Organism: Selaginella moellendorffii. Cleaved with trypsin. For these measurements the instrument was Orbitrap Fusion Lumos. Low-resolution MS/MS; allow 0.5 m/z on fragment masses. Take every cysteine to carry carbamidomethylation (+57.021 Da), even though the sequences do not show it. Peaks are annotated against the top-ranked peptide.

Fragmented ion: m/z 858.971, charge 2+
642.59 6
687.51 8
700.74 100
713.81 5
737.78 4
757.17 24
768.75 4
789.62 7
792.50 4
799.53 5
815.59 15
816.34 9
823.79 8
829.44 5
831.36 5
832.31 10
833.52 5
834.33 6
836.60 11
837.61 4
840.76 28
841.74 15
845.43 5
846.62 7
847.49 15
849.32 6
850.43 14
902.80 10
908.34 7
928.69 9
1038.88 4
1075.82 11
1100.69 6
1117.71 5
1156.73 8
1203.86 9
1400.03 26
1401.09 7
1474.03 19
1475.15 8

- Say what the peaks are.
  y_6 687.51, y_7 +Q 815.59, y_8 +L 928.69, y_9 +F 1075.82, y_10 +Q 1203.86, y_12 +PV 1400.03, y_12++ 700.74, y_13++ +L 757.17, b_6 642.59, b_7 +F 789.62, b_8 +L 902.80, b_10 +QS 1117.71, b_13 +ELN 1474.03, b_10-NH3 1100.69, precursor-H2O++ 850.43, y_12 isotope 1401.09, b_13 isotope 1475.15

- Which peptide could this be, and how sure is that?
  GFLPVQFLQSELNPK
Confidence in the match: very strong

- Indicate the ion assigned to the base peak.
  The signal at m/z 700.74 corresponds to y_12++, namely the last 12 residues (PVQFLQSELNPK), charge 2+.

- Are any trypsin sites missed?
  Missed cleavages: none.